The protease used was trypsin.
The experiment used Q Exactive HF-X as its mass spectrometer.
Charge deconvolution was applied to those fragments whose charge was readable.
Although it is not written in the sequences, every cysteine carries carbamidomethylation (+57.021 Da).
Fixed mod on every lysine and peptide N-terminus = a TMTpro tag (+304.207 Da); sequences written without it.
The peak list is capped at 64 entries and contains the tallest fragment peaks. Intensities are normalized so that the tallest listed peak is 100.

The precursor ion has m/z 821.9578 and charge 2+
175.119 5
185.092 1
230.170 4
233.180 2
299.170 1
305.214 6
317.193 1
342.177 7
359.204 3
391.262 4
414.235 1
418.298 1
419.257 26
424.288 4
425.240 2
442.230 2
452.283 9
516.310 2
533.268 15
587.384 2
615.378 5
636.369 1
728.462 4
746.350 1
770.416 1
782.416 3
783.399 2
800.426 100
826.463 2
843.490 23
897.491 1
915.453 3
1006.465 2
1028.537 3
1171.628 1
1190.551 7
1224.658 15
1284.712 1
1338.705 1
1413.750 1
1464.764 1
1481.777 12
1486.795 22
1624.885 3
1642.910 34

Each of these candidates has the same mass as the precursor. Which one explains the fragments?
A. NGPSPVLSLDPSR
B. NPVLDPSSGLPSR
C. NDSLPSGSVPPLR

The peptide is NPVLDPSSGLPSR (B). Count the b and y ions that match: 5 for A, 13 for B and 3 for C.

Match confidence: 99%
Assigned peaks:
175.119 y1
185.092 int(PS)
305.214 tag ion
342.177 y3-NH3
359.204 y3
391.262 a1
419.257 b1
425.240 int(PVLD)
442.230 int(PSSGL)
516.310 b2
587.384 a3
615.378 b3
728.462 b4
782.416 y8-H2O
783.399 y8-NH3
800.426 y8
826.463 b5-NH3
843.490 b5
915.453 y9
1028.537 y10
1171.628 b9
1224.658 y12
1284.712 b10
1642.910 p